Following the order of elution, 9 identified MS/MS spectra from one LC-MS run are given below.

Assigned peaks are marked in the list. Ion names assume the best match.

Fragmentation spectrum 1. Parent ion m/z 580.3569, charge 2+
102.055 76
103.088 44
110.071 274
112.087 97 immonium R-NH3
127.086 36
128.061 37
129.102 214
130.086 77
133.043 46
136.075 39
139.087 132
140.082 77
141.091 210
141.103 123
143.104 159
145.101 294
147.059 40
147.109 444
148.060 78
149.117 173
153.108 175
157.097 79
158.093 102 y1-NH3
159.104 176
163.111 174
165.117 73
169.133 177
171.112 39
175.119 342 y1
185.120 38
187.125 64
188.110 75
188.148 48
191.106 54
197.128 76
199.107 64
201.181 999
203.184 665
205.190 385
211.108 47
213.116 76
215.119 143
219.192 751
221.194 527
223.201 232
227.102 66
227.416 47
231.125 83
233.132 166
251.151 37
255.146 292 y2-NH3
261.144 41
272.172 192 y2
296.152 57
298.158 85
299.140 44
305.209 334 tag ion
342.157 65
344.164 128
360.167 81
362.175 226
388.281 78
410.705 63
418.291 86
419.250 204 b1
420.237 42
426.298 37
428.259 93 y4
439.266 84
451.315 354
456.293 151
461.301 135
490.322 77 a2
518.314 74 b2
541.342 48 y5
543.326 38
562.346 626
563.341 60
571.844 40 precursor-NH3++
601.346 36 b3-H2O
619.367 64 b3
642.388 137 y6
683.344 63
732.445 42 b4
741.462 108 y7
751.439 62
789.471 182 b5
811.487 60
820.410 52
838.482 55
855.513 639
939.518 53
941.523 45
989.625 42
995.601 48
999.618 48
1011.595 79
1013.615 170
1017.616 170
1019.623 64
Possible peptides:
1) (+304.21)-NVTLGVPR, probability 90%
Mods: an iTRAQ 8-plex tag on the N-terminus
Matched intensity: 17%
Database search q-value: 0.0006

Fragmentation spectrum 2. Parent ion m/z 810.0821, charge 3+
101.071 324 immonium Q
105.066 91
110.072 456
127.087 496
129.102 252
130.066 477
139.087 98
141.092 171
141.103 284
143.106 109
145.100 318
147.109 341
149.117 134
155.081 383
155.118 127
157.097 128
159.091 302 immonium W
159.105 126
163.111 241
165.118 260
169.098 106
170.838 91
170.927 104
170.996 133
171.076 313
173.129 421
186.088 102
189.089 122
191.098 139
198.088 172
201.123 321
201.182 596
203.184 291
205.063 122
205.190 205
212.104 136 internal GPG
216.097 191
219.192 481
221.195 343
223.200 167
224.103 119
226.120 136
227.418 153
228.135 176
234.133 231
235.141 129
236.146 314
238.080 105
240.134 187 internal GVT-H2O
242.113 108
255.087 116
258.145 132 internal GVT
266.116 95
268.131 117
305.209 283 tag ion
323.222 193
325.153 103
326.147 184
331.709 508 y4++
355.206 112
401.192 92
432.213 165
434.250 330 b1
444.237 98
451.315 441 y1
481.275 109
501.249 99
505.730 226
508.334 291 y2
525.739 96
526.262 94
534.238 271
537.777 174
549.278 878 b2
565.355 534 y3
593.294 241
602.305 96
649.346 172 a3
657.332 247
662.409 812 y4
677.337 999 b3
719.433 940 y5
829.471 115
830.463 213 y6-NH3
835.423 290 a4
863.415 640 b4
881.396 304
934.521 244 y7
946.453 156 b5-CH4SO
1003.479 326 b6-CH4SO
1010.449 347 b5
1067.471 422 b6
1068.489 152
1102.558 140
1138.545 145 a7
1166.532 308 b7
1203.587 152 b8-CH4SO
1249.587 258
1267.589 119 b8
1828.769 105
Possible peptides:
1) (+304.21)-EDQWM(+15.99)GVTVQSQGPGGK(+304.21), probability 99%
Mods: an iTRAQ 8-plex tag on the N-terminus, oxidation on M5 and an iTRAQ 8-plex tag on K17
Matched intensity: 42%
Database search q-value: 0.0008

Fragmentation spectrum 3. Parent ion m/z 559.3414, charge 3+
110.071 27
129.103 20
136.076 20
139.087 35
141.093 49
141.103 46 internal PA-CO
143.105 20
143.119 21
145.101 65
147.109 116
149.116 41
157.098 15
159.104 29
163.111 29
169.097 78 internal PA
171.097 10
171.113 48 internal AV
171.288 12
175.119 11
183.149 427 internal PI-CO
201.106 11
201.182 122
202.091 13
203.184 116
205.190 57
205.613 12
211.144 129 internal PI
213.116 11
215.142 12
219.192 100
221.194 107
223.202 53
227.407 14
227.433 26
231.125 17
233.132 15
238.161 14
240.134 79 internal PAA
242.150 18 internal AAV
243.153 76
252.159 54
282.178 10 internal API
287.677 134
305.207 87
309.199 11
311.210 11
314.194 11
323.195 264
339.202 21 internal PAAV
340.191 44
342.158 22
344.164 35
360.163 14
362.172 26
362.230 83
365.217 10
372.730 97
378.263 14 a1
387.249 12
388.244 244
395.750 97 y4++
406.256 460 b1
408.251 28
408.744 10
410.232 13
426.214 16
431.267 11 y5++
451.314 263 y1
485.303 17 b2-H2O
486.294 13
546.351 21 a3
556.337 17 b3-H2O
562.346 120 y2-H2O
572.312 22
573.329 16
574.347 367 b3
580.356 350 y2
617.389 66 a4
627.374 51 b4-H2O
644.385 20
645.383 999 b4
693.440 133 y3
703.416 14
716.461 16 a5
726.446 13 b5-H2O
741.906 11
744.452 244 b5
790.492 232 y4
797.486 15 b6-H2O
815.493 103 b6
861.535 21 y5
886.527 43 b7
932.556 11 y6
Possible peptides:
1) (+304.21)-TPAAVAAPIEK(+304.21), probability 99%
Mods: an iTRAQ 8-plex tag on the N-terminus and an iTRAQ 8-plex tag on K11
Matched intensity: 63%
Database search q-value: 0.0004

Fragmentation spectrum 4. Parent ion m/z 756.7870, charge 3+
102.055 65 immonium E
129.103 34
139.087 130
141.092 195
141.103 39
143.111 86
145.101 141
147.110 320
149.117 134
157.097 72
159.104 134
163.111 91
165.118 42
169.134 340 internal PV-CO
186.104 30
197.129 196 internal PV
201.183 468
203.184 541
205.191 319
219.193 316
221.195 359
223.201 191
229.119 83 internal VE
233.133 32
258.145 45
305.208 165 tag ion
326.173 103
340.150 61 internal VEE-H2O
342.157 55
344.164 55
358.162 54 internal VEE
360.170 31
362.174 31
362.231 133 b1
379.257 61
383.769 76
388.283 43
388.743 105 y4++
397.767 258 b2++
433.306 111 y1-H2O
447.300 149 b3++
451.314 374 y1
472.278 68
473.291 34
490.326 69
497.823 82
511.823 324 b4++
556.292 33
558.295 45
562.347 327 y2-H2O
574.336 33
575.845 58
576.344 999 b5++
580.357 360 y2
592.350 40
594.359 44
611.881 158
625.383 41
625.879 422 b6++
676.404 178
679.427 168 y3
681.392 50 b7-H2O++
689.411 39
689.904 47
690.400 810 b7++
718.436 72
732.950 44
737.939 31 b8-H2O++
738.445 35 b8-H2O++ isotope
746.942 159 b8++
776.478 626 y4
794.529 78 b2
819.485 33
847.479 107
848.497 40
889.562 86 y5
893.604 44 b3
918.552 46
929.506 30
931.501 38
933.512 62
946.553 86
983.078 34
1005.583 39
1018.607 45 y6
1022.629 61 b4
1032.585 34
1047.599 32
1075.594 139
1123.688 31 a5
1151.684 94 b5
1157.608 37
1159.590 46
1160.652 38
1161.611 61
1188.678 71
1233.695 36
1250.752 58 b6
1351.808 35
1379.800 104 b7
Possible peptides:
1) (+304.21)-GK(+304.21)VEEVELPVEK(+304.21), probability 99%
Mods: an iTRAQ 8-plex tag on the N-terminus, an iTRAQ 8-plex tag on K2 and an iTRAQ 8-plex tag on K12
Matched intensity: 53%
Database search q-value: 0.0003

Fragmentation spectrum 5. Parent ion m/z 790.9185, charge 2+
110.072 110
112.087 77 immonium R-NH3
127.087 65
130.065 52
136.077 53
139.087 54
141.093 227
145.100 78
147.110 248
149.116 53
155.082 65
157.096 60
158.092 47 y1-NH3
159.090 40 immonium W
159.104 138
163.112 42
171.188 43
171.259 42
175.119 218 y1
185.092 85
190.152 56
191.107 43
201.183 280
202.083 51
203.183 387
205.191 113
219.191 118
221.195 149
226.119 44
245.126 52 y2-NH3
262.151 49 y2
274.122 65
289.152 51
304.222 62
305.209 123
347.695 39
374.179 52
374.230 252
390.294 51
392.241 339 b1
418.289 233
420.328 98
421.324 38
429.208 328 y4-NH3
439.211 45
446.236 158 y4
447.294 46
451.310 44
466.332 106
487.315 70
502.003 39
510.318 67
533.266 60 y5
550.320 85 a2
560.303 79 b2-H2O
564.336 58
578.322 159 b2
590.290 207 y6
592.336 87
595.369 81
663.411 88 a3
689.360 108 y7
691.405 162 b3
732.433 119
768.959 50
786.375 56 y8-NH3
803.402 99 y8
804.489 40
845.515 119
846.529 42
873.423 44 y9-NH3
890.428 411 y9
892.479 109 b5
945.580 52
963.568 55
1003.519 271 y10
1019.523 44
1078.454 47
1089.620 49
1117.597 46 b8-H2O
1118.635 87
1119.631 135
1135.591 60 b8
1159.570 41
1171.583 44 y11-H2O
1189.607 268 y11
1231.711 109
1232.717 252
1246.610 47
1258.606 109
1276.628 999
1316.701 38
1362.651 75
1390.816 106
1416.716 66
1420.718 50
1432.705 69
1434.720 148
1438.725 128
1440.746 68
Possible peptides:
1) (+304.21)-SWLSNVGSPSSR, probability 99%
Mods: an iTRAQ 8-plex tag on the N-terminus
Matched intensity: 33%
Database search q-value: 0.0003
From protein: Uncharacterized protein (CIMIP6, A0A8C2PJ70)
Taxon: Capra hircus

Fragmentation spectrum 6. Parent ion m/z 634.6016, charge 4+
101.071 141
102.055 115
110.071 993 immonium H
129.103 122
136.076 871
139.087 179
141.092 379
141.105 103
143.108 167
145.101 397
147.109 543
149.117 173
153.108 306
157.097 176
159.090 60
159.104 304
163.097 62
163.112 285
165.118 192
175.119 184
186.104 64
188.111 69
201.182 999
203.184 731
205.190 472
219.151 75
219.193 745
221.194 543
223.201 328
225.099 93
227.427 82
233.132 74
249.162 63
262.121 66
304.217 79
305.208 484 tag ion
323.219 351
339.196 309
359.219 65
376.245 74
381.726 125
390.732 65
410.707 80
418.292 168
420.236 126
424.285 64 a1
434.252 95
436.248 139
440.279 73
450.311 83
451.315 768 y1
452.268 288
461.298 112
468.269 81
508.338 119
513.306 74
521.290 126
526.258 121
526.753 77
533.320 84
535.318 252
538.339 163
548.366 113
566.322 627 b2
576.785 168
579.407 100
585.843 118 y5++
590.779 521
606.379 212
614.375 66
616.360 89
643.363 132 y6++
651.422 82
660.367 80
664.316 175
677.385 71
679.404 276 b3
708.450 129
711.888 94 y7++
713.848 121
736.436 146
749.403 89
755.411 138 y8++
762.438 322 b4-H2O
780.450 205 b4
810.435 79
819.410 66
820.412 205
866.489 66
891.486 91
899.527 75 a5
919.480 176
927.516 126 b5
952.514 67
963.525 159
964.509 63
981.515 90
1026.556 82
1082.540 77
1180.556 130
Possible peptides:
1) (+304.21)-FNLTFVSHDGDDK(+304.21)K(+304.21), probability 99%
Mods: an iTRAQ 8-plex tag on the N-terminus, an iTRAQ 8-plex tag on K13 and an iTRAQ 8-plex tag on K14
Matched intensity: 22%
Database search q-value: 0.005

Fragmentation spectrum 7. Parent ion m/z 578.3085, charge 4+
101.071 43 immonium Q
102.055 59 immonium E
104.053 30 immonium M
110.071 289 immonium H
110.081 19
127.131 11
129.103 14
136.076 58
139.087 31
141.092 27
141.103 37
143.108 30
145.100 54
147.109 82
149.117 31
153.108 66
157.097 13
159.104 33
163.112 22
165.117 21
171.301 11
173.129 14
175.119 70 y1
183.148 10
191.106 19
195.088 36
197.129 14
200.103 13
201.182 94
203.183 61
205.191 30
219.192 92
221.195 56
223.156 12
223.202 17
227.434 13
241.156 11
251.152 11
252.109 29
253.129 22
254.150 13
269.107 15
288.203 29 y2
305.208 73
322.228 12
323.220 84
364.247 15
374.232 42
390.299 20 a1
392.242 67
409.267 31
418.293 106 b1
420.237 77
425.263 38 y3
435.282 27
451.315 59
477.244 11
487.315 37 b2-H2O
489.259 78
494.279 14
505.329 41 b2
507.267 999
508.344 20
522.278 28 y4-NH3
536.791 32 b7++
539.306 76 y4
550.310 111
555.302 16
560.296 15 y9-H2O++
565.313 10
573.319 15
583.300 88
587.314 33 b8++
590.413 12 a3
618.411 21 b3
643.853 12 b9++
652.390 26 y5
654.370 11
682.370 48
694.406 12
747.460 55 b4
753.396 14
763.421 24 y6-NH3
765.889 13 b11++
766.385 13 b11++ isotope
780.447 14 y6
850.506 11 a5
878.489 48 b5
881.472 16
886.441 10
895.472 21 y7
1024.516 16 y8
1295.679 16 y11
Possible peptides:
1) (+304.21)-ISIEMHGTLEDQLNHLR, probability 99%
Mods: an iTRAQ 8-plex tag on the N-terminus
Matched intensity: 29%
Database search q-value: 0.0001

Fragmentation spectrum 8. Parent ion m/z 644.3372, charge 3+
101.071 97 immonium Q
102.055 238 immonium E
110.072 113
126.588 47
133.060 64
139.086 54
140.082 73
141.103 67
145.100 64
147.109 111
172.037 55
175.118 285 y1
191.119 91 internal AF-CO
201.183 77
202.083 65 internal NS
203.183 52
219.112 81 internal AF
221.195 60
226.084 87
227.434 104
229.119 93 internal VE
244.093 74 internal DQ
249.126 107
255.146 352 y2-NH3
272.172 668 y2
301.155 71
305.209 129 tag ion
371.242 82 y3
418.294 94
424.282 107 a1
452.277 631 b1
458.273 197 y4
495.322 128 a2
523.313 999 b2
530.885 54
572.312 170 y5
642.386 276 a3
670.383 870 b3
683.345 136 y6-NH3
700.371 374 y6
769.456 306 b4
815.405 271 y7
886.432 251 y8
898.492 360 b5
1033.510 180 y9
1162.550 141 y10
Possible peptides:
1) (+304.21)-FAFVEFADQNSVPR, probability 99%
Mods: an iTRAQ 8-plex tag on the N-terminus
Matched intensity: 85%
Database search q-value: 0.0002

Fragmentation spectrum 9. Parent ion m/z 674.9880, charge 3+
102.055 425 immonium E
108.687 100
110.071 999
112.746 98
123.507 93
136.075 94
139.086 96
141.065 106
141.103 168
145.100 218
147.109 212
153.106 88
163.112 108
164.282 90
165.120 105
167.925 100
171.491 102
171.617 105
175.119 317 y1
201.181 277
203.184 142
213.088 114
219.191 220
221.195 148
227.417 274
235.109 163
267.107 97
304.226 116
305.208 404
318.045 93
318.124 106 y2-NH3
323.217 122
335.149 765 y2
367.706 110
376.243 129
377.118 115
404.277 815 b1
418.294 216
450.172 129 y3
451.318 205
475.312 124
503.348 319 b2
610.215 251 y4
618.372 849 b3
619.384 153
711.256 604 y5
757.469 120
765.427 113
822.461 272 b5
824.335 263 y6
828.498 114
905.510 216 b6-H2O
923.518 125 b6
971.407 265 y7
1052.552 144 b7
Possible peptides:
1) (+304.21)-VVDFGTEFLTC(+57.02)DC(+57.02)R, probability 99%
Mods: an iTRAQ 8-plex tag on the N-terminus, carbamidomethylation on C11 and carbamidomethylation on C13
Matched intensity: 48%
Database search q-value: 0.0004

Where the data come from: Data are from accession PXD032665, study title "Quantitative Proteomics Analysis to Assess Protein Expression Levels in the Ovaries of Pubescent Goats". Species sampled: Capra hircus. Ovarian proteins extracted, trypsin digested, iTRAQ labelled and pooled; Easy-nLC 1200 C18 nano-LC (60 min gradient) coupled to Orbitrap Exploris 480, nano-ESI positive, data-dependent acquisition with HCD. The sample: strain: Anhui white goat; material: ovary; itraq mix: prepubertal and pubertal ovaries. Enzyme used for proteolysis: trypsin.